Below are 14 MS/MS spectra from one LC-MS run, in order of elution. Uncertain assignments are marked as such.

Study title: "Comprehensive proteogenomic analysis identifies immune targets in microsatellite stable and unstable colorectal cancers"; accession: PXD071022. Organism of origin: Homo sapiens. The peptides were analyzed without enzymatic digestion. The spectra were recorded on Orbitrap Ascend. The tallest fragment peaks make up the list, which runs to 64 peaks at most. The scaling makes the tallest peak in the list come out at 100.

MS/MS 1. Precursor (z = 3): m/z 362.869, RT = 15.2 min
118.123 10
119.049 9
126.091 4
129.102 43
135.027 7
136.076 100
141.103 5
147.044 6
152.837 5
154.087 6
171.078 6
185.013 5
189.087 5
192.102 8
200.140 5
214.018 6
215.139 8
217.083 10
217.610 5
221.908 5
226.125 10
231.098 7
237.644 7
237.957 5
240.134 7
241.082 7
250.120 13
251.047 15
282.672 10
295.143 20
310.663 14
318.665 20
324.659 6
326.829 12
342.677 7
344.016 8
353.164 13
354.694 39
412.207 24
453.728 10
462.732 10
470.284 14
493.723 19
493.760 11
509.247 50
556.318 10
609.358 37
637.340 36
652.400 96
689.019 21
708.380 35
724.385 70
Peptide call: unknown
Measured neutral mass: 1085.585 Da

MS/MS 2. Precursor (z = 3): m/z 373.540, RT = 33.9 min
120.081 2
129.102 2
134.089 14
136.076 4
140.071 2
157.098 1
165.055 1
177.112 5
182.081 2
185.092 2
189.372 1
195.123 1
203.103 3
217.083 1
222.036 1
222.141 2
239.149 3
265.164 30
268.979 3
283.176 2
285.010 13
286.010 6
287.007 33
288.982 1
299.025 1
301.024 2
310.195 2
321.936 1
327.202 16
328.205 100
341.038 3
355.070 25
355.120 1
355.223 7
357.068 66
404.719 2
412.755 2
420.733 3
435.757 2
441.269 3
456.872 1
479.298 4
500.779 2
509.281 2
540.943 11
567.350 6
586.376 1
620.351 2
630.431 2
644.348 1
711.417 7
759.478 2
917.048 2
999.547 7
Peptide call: no peptide assigned
Measured neutral mass: 1117.598 Da

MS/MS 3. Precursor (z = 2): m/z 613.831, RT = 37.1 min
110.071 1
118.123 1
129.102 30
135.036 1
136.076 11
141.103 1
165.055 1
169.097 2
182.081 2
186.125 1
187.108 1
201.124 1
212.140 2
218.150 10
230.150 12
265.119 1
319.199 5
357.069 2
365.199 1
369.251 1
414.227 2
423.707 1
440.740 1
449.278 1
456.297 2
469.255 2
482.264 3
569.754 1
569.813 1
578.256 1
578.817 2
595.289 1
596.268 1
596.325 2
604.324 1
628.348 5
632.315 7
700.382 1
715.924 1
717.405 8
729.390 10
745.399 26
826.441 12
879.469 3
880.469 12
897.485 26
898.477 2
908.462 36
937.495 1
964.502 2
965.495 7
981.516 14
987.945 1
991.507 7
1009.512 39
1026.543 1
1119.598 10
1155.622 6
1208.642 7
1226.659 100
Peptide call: RPNTYIYTKA (0.95)
PTMs: none; Intensity explained: 64%; Bond coverage: 5 of 9; Measured neutral mass: 1225.647 Da
Ion assignments:
110.071 1 none
118.123 1 none
129.102 30 none
135.036 1 none
136.076 11 immonium Y
141.103 1 none
165.055 1 none
169.097 2 none
182.081 2 none
186.125 1 none
187.108 1 none
201.124 1 y(2)-NH3
212.140 2 none
218.150 10 y(2)
230.150 12 none
265.119 1 none
319.199 5 y(3)
357.069 2 none
365.199 1 none
369.251 1 none
414.227 2 none
423.707 1 none
440.740 1 none
449.278 1 none
456.297 2 none
469.255 2 b(4)
482.264 3 y(4)
569.754 1 none
569.813 1 none
578.256 1 none
578.817 2 none
595.289 1 none
596.268 1 none
596.325 2 none
604.324 1 a(5)
628.348 5 none
632.315 7 b(5)
700.382 1 none
715.924 1 none
717.405 8 a(6)
729.390 10 none
745.399 26 b(6)
826.441 12 none
879.469 3 none
880.469 12 a(7)
897.485 26 none
898.477 2 none
908.462 36 b(7)
937.495 1 none
964.502 2 none
965.495 7 none
981.516 14 a(8)
987.945 1 none
991.507 7 b(8)-H2O
1009.512 39 b(8)
1026.543 1 none
1119.598 10 b(9)-H2O
1155.622 6 none
1208.642 7 none
1226.659 100 precursor

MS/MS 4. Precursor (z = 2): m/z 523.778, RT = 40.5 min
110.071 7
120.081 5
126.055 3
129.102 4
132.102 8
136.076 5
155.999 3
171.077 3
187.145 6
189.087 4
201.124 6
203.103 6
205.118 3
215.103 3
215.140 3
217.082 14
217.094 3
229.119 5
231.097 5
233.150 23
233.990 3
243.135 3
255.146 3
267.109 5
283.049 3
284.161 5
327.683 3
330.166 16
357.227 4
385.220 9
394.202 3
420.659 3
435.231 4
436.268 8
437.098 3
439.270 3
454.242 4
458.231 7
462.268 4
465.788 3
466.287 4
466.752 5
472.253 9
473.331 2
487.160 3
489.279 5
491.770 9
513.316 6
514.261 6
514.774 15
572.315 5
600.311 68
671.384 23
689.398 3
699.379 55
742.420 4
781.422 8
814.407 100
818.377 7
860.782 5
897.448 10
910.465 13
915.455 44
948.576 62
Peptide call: REVSQVDTI (0.95)
PTMs: none; Intensity explained: 64%; Bond coverage: 6 of 8; Measured neutral mass: 1045.541 Da
Ion assignments:
110.071 7 none
120.081 5 none
126.055 3 none
129.102 4 none
132.102 8 y(1)
136.076 5 none
155.999 3 none
171.077 3 none
187.145 6 none
189.087 4 DT-CO internal
201.124 6 EV-CO internal
203.103 6 none
205.118 3 none
215.103 3 VD internal
215.140 3 y(2)-H2O
217.082 14 DT internal
217.094 3 none
229.119 5 EV internal
231.097 5 none
233.150 23 y(2)
233.990 3 none
243.135 3 none
255.146 3 none
267.109 5 none
283.049 3 none
284.161 5 none
327.683 3 none
330.166 16 y(3)-H2O
357.227 4 a(3)
385.220 9 b(3)
394.202 3 none
420.659 3 none
435.231 4 none
436.268 8 none
437.098 3 none
439.270 3 none
454.242 4 b(4)-H2O
458.231 7 b(8)^2
462.268 4 none
465.788 3 none
466.287 4 none
466.752 5 none
472.253 9 b(4)
473.331 2 none
487.160 3 none
489.279 5 none
491.770 9 none
513.316 6 none
514.261 6 none
514.774 15 precursor-H2O^2
572.315 5 a(5)
600.311 68 b(5)
671.384 23 a(6)
689.398 3 none
699.379 55 b(6)
742.420 4 none
781.422 8 none
814.407 100 b(7)
818.377 7 none
860.782 5 none
897.448 10 b(8)-H2O
910.465 13 none
915.455 44 b(8)
948.576 62 none

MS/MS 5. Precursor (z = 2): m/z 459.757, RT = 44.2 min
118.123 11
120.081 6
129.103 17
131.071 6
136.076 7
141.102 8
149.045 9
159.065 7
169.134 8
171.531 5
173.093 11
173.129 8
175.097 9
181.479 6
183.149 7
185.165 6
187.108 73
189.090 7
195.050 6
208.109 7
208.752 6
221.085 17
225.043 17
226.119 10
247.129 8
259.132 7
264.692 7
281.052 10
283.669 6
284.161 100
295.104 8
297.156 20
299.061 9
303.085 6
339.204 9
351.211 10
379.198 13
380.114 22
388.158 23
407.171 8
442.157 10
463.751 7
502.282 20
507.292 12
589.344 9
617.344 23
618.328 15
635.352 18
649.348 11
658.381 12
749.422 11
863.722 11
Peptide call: QPLPAQPPA (0.85) or other (0.15)
PTMs: none; Intensity explained: 41%; Bond coverage: 5 of 8; Measured neutral mass: 917.499 Da
Ion assignments:
118.123 11 none
120.081 6 none
129.103 17 none
131.071 6 none
136.076 7 none
141.102 8 none
149.045 9 none
159.065 7 none
169.134 8 none
171.531 5 none
173.093 11 none
173.129 8 none
175.097 9 none
181.479 6 none
183.149 7 none
185.165 6 none
187.108 73 y(2)
189.090 7 none
195.050 6 none
208.109 7 b(2)-H2O
208.752 6 none
221.085 17 none
225.043 17 none
226.119 10 b(2)
247.129 8 none
259.132 7 none
264.692 7 none
281.052 10 none
283.669 6 none
284.161 100 y(3)
295.104 8 none
297.156 20 PAQ internal
299.061 9 none
303.085 6 none
339.204 9 b(3)
351.211 10 none
379.198 13 none
380.114 22 none
388.158 23 none
407.171 8 none
442.157 10 none
463.751 7 none
502.282 20 none
507.292 12 b(5)
589.344 9 none
617.344 23 b(6)-H2O
618.328 15 b(6)-NH3
635.352 18 b(6)
649.348 11 none
658.381 12 none
749.422 11 none
863.722 11 none

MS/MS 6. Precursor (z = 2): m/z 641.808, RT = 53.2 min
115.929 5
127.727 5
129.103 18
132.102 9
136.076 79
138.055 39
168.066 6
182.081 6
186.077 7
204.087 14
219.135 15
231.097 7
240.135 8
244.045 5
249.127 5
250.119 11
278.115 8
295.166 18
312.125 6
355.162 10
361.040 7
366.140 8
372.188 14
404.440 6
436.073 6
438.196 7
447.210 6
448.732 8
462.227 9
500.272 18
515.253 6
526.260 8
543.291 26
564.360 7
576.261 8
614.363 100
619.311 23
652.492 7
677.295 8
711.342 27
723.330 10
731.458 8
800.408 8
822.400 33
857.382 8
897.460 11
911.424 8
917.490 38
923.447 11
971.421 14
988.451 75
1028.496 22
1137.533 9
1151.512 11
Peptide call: KENPNQYNYI (0.90)
PTMs: none; Intensity explained: 34%; Bond coverage: 4 of 9; Measured neutral mass: 1281.601 Da
Ion assignments:
115.929 5 none
127.727 5 none
129.103 18 none
132.102 9 y(1)
136.076 79 immonium Y
138.055 39 none
168.066 6 none
182.081 6 none
186.077 7 none
204.087 14 none
219.135 15 none
231.097 7 none
240.135 8 b(2)-H2O
244.045 5 none
249.127 5 none
250.119 11 none
278.115 8 none
295.166 18 y(2)
312.125 6 none
355.162 10 b(3)-NH3
361.040 7 none
366.140 8 none
372.188 14 b(3)
404.440 6 none
436.073 6 none
438.196 7 none
447.210 6 none
448.732 8 none
462.227 9 none
500.272 18 none
515.253 6 none
526.260 8 none
543.291 26 none
564.360 7 none
576.261 8 b(9)^2
614.363 100 none
619.311 23 none
652.492 7 none
677.295 8 none
711.342 27 b(6)
723.330 10 none
731.458 8 none
800.408 8 none
822.400 33 none
857.382 8 b(7)-NH3
897.460 11 none
911.424 8 y(7)
917.490 38 none
923.447 11 none
971.421 14 b(8)-NH3
988.451 75 b(8)
1028.496 22 none
1137.533 9 none
1151.512 11 b(9)

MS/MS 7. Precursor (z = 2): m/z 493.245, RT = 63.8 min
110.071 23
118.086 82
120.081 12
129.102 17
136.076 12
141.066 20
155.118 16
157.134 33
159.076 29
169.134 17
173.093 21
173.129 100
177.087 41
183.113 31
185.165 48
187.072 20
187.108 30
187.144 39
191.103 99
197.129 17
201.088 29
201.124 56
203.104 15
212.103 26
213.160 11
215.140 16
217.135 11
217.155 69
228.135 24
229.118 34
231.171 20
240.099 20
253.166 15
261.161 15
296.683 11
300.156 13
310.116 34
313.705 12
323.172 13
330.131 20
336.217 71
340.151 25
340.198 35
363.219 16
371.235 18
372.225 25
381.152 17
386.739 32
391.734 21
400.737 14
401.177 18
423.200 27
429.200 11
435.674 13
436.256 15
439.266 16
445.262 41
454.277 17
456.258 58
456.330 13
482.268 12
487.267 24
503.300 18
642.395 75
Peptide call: no confident match
Measured neutral mass: 984.475 Da

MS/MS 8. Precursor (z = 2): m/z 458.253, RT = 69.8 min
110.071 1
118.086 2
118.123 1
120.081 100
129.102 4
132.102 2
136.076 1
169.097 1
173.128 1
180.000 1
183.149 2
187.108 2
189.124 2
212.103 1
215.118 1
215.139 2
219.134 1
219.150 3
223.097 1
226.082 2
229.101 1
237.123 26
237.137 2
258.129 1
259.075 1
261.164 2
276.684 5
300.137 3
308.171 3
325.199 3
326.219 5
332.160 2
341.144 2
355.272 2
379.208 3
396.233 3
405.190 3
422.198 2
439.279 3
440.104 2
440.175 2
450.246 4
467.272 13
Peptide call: unknown
Measured neutral mass: 914.491 Da

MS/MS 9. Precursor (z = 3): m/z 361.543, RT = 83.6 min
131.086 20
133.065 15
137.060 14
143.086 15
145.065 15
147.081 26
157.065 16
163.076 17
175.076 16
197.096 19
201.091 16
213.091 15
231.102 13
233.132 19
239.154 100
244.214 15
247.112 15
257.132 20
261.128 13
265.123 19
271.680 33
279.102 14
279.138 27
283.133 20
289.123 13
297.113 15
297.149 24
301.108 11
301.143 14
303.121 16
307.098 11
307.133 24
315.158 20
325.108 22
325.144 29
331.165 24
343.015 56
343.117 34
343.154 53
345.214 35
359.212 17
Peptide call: not identified
Measured neutral mass: 1081.607 Da

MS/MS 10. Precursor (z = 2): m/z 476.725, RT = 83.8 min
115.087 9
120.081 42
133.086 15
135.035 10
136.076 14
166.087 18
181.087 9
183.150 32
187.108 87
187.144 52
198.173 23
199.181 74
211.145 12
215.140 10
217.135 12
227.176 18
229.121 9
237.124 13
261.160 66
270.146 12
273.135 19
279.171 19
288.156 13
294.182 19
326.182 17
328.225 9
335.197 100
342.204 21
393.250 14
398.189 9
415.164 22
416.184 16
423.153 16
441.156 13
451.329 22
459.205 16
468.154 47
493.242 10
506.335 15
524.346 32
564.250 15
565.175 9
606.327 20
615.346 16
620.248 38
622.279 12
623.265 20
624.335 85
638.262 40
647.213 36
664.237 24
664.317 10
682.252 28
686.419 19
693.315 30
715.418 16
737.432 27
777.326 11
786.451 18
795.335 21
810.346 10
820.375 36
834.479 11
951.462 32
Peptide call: unassigned
Measured neutral mass: 951.435 Da

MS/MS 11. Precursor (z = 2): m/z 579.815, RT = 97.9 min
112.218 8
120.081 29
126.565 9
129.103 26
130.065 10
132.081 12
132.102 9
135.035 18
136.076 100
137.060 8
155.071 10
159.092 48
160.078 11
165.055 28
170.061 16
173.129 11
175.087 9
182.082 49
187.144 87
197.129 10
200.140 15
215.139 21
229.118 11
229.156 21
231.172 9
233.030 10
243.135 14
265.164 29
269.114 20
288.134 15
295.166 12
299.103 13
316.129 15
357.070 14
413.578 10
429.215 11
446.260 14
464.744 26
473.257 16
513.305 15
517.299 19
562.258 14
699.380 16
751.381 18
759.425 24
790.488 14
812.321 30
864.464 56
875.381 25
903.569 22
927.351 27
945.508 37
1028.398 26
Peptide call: no peptide assigned
Measured neutral mass: 1157.615 Da

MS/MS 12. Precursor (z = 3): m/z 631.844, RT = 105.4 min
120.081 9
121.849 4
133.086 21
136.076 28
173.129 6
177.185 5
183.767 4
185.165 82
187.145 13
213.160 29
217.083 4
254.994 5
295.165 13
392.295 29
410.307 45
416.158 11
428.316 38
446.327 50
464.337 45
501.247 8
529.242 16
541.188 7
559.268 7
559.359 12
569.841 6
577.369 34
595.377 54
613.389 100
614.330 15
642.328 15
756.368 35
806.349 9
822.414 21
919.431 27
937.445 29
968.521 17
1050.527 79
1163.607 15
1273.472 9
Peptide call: unknown
Measured neutral mass: 1892.510 Da

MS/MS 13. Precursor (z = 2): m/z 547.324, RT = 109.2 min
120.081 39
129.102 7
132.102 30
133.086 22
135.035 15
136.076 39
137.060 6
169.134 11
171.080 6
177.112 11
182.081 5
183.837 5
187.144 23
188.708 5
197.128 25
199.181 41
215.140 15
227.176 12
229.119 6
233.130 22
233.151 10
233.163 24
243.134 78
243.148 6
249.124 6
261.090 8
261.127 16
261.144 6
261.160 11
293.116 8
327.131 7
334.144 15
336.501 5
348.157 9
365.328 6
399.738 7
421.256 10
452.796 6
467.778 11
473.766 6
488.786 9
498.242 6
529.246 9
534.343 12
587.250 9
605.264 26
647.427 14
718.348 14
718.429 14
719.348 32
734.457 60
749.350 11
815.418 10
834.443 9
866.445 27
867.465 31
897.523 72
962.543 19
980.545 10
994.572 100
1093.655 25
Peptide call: VPYSLLFRV (0.99)
PTMs: none; Intensity explained: 36%; Bond coverage: 7 of 8; Measured neutral mass: 1092.633 Da
Ion assignments:
120.081 39 immonium F
129.102 7 none
132.102 30 none
133.086 22 none
135.035 15 none
136.076 39 immonium Y
137.060 6 none
169.134 11 a(2)
171.080 6 none
177.112 11 none
182.081 5 none
183.837 5 none
187.144 23 none
188.708 5 none
197.128 25 b(2)
199.181 41 none
215.140 15 none
227.176 12 none
229.119 6 none
233.130 22 none
233.151 10 none
233.163 24 none
243.134 78 none
243.148 6 none
249.124 6 none
261.090 8 none
261.127 16 none
261.144 6 none
261.160 11 none
293.116 8 none
327.131 7 none
334.144 15 none
336.501 5 none
348.157 9 PYS internal
365.328 6 none
399.738 7 none
421.256 10 y(3)
452.796 6 none
467.778 11 none
473.766 6 none
488.786 9 b(8)^2
498.242 6 none
529.246 9 none
534.343 12 y(4)
587.250 9 none
605.264 26 none
647.427 14 y(5)
718.348 14 none
718.429 14 none
719.348 32 none
734.457 60 y(6)
749.350 11 none
815.418 10 none
834.443 9 none
866.445 27 none
867.465 31 none
897.523 72 y(7)
962.543 19 none
980.545 10 none
994.572 100 y(8)
1093.655 25 none

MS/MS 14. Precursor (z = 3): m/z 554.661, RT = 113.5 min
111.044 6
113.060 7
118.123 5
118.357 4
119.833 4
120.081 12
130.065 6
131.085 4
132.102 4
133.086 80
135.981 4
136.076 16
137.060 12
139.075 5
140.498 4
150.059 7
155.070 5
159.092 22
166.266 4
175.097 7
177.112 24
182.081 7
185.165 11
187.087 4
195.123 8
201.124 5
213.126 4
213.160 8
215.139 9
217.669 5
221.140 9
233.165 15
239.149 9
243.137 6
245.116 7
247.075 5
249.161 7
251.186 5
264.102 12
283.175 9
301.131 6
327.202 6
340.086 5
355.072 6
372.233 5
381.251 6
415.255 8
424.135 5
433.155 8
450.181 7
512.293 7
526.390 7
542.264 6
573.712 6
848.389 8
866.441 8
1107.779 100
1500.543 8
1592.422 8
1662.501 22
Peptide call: none found
Measured neutral mass: 1660.961 Da